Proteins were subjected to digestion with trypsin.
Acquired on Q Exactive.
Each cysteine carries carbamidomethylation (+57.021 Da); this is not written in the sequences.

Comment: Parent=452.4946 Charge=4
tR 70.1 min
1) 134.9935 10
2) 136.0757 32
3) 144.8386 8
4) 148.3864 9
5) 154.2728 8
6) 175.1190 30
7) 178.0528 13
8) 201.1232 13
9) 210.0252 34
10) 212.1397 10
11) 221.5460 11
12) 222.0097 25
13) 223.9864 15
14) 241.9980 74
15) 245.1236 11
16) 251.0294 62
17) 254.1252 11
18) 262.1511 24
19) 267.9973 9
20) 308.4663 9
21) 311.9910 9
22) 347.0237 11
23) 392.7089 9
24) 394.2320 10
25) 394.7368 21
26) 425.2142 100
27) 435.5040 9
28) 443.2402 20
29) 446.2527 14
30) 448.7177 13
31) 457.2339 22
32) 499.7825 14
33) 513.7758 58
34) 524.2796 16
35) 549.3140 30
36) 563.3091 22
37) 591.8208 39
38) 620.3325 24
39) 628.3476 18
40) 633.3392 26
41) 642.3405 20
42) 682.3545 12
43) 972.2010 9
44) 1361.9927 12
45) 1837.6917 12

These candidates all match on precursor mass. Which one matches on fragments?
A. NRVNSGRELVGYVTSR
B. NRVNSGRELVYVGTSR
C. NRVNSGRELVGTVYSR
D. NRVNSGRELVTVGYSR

C

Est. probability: 0.99
Assigned peaks:
ion	m/z
Y immonium	136.0757
y1	175.1190
int TV	201.1232
y2-NH3	245.1236
b2-NH3	254.1252
y2	262.1511
b7^2	392.7089
y3	425.2142
b8-NH3^2	448.7177
b8^2	457.2339
b9^2	513.7758
y4	524.2796
b10^2	563.3091
b11^2	591.8208
b12-H2O^2	633.3392
b12^2	642.3405
y6	682.3545